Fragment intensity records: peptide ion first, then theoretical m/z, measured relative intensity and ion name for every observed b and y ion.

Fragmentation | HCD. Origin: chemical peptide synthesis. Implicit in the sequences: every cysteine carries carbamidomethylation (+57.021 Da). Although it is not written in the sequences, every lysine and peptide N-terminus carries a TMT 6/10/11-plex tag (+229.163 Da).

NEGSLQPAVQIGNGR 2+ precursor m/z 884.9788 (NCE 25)
peak 175.119 I=8 (y1)
peak 232.140 I=5 (y2)
peak 344.213 I=23 (b1)
peak 346.183 I=2 (y3)
peak 403.205 I=20 (y4)
peak 473.256 I=44 (b2)
peak 516.289 I=12 (y5)
peak 530.277 I=10 (b3)
peak 617.309 I=19 (b4)
peak 644.347 I=20 (y6)
peak 713.376 I=1 (y14++)
peak 730.393 I=30 (b5)
peak 743.416 I=7 (y7)
peak 814.453 I=4 (y8)
peak 858.452 I=100 (b6)
peak 911.506 I=75 (y9)
peak 955.505 I=2 (b7)
peak 1026.542 I=9 (b8)
peak 1039.564 I=16 (y10)
peak 1125.610 I=14 (b9)
peak 1152.648 I=7 (y11)
peak 1239.680 I=4 (y12)
peak 1253.669 I=8 (b10)
peak 1296.702 I=19 (y13)
peak 1366.753 I=7 (b11)
peak 1423.774 I=2 (b12)
peak 1425.745 I=7 (y14)
peak 1594.839 I=2 (b14)

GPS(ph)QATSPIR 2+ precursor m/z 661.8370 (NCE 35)
peak 175.119 I=100 (y1)
peak 287.192 I=61 (b1)
peak 288.203 I=5 (y2)
peak 384.244 I=5 (b2)
peak 385.256 I=29 (y3)
peak 472.288 I=26 (y4)
peak 573.336 I=18 (y5)
peak 644.373 I=19 (y6)
peak 772.431 I=36 (y7)
peak 1148.555 I=6 (b9)

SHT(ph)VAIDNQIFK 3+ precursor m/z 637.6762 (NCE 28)
peak 262.176 I=2 (y2++)
peak 318.141 I=5 (b3++)
peak 367.675 I=14 (b4++)
peak 376.276 I=23 (y1)
peak 403.194 I=32 (b5++)
peak 454.261 I=4 (b2)
peak 459.736 I=7 (b6++)
peak 517.250 I=18 (b7++)
peak 523.344 I=100 (y2)
peak 574.271 I=18 (b8++)
peak 638.300 I=33 (b9++)
peak 694.842 I=4 (b10++)
peak 734.344 I=2 (b4)
peak 764.487 I=4 (y4)
peak 805.381 I=8 (b5)
peak 878.530 I=3 (y5)
peak 918.465 I=5 (b6)
peak 993.557 I=5 (y6)
peak 1033.492 I=2 (b7)
peak 1106.641 I=1 (y7)
peak 1147.535 I=2 (b8)
peak 1177.678 I=1 (y8)

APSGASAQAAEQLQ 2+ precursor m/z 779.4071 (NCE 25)
peak 147.076 I=58 (y1)
peak 260.160 I=100 (y2)
peak 301.207 I=30 (b1)
peak 388.219 I=28 (y3)
peak 517.262 I=12 (y4)
peak 542.314 I=5 (b4)
peak 588.299 I=9 (y5)
peak 613.351 I=28 (b5)
peak 659.336 I=9 (y6)
peak 700.383 I=23 (b6)
peak 771.420 I=44 (b7)
peak 787.394 I=5 (y7)
peak 899.478 I=81 (b8)
peak 970.516 I=77 (b9)
peak 1041.553 I=77 (b10)
peak 1170.595 I=67 (b11)
peak 1257.607 I=9 (y13)
peak 1298.654 I=65 (b12)
peak 1411.738 I=16 (b13)

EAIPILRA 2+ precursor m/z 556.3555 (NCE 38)
peak 246.156 I=5 (y2)
peak 359.213 I=24 (b1)
peak 430.250 I=39 (b2)
peak 511.832 I=20 (b7++)
peak 543.334 I=100 (b3)
peak 569.377 I=25 (y5)
peak 640.387 I=6 (b4)
peak 682.461 I=9 (y6)
peak 753.471 I=43 (b5)
peak 866.555 I=6 (b6)